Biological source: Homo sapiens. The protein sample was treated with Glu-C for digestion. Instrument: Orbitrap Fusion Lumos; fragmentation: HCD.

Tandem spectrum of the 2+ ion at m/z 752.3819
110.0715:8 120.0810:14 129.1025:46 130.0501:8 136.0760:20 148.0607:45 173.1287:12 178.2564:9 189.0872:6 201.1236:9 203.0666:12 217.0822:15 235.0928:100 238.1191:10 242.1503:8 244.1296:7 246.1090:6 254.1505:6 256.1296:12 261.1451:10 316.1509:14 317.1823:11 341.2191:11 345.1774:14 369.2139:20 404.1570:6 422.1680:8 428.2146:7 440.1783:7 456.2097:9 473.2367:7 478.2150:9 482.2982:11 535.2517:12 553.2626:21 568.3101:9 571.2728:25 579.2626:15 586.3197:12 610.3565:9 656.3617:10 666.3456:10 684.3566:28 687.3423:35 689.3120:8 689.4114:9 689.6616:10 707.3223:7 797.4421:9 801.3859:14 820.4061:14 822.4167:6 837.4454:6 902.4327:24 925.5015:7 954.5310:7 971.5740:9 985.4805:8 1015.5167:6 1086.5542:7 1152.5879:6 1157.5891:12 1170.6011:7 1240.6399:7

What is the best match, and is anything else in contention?
SDLPSAILQTSGVSE
Match confidence: 99%

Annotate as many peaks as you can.
y2 235.0928, y1 148.0607, b7 684.3566, b6 571.2728, b6-H2O 553.2626, int LPSA 369.2139, y2-H2O 217.0822, y6 579.2626, y8 820.4061, b3 316.1509, int TSGV 345.1774, int PSA 256.1296, b2 203.0666, int PSAIL 482.2982, a7 656.3617, int PSA-H2O 238.1191, b7-H2O 666.3456, b8 797.4421, int PSAILQ 610.3565, y5 478.2150, y1-H2O 130.0501, y7-H2O 689.3120, int LQ 242.1503, int SGV 244.1296, b9 925.5015, y7 707.3223, b12 1170.6011, int TS 189.0872, int TSG 246.1090, b12-H2O 1152.5879

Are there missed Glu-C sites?
No missed sites.

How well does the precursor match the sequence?
The calculated m/z comes out at 752.3805, for an error of +1.9 ppm.

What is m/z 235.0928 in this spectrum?
Peak m/z 235.0928 -> y2: the last 2 residues (SE), charge 1+.